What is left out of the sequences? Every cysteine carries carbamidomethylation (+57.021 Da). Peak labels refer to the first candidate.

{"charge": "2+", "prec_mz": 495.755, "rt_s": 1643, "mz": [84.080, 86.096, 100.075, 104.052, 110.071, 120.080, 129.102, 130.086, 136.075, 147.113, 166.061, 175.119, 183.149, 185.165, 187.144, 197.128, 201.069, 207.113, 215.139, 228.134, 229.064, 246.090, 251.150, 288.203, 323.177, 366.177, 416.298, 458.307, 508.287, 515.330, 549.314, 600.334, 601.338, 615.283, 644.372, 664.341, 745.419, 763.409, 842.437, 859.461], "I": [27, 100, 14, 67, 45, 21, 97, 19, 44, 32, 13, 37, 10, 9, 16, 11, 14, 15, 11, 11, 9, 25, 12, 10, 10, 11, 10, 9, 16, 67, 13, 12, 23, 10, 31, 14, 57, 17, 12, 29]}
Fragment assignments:
ion	m/z
y1	175.119
y2	288.203
y4	458.307
y5	515.330
y6	644.372
y7	745.419
y8	859.461
b2	246.090
y8-NH3	842.437
b2-NH3	229.064
internal GGL	228.134
immonium L/I	86.096
immonium M	104.052
Candidate peptides:
- MNTEGGLIR | 99%
Mods: none
Formula: C40H71N13O14S
Matched intensity: 46%
Precursor neutral mass: 989.495 Da
Order not fixed by the main ion series: G6-L7

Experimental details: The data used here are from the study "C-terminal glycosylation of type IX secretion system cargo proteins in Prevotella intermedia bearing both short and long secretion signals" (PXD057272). Sample species: Prevotella intermedia ATCC 25611 = DSM 20706. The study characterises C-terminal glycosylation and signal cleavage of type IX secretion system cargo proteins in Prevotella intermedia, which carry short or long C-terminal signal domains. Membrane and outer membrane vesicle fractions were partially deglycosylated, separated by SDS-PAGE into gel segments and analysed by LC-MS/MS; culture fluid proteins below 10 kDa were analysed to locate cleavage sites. Sample details: strain: ATCC 25611; medium: brain-heart infusion and tryptic soy broth with hemin, vitamin K and cysteine; time: 24 h growth. Proteins were subjected to digestion with trypsin. Instrument: Orbitrap Fusion Lumos.